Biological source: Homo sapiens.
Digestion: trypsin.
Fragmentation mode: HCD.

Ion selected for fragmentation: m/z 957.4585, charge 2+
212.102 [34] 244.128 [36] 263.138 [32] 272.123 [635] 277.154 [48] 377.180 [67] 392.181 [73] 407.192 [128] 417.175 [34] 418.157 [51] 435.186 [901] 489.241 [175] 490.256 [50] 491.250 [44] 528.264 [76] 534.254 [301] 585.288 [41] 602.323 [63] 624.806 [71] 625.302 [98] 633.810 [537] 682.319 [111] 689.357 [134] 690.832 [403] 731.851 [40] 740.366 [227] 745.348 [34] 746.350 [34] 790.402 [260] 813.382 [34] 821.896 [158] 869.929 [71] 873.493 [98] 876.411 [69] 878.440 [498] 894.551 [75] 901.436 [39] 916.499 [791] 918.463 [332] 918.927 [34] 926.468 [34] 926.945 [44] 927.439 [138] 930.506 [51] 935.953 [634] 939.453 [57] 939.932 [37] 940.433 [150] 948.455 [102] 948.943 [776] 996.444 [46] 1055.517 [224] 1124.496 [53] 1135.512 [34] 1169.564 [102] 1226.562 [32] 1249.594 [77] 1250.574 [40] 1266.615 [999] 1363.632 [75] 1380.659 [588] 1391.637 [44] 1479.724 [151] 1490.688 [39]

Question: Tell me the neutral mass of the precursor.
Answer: It comes to 1912.902 Da, via (m/z − 1.00728) × 2.

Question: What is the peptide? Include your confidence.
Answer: [Carbamyl]-DLYVNPNHQTSLGQER (near certain, 99%)

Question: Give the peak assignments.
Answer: 1266.615 y11 | 435.186 b3 | 948.943 prec-NH3^2 | 272.123 b2 | 1380.659 y12 | 633.810 y11^2 | 878.440 y15^2 | 690.832 y12^2 | 918.463 y8 | 534.254 b4 | 790.402 y7 | 740.366 y13^2 | 1055.517 y9 | 489.241 y4 | 821.896 y14^2 | 1479.724 y13 | 689.357 y6 | 407.192 a3 | 682.319 y12-NH3^2 | 948.455 prec-H2O^2 | 1169.564 y10 | 625.302 y11-NH3^2 | 1249.594 y11-NH3 | 528.264 y9^2 | 1363.632 y12-NH3 | 624.806 y11-H2O^2 | 869.929 y15-NH3^2 | 377.180 int(YVN) | 602.323 y5 | 277.154 int(LY) | 996.444 b8 | 585.288 y10^2 | 731.851 y13-NH3^2 | 901.436 y8-NH3 | 244.128 a2 | 212.102 int(NP) | 417.175 b3-H2O | 813.382 y14-NH3^2 | 745.348 b6 | 263.138 int(YV)

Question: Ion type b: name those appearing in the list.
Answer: b2, b3, b4, b6 and b8.

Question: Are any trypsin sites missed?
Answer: The peptide contains none.